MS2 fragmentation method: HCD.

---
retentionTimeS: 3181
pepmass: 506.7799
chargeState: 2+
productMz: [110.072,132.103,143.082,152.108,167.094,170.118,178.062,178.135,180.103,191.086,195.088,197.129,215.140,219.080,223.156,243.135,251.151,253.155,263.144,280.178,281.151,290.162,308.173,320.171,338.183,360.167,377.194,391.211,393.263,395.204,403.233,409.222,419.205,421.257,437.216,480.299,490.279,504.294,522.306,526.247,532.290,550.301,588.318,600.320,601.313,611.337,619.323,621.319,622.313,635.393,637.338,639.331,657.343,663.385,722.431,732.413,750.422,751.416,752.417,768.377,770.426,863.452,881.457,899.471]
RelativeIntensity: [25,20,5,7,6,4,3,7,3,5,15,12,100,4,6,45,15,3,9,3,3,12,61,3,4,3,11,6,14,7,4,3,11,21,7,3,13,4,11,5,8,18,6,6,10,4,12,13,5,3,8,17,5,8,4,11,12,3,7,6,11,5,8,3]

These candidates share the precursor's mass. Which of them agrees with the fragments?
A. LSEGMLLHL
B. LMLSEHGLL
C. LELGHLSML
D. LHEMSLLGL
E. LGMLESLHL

LELGHLSML, listed as C. Tally of matched b and y ions: 3 for A, 4 for B, 11 for C, 4 for D and 3 for E.

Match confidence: very strong, 99%
Peak assignments: {"132.10": "y1", "263.14": "y2", "600.32": "y5", "657.34": "y6", "770.43": "y7", "899.47": "y8", "243.14": "b2", "550.30": "b5", "663.39": "b6", "750.42": "b7", "881.46": "b8", "639.33": "y6-H2O", "320.17": "y6-H2O++", "752.42": "y7-H2O", "532.29": "b5-H2O", "732.41": "b7-H2O", "863.45": "b8-H2O", "215.14": "a2", "522.31": "a5", "635.39": "a6", "167.09": "int GH-CO", "191.09": "int SM-CO", "195.09": "int GH", "219.08": "int SM", "223.16": "int HL-CO", "251.15": "int HL", "308.17": "int LGH", "338.18": "int HLS", "395.20": "int GHLS", "421.26": "int LGHL", "437.22": "int ELGH", "110.07": "imm H"}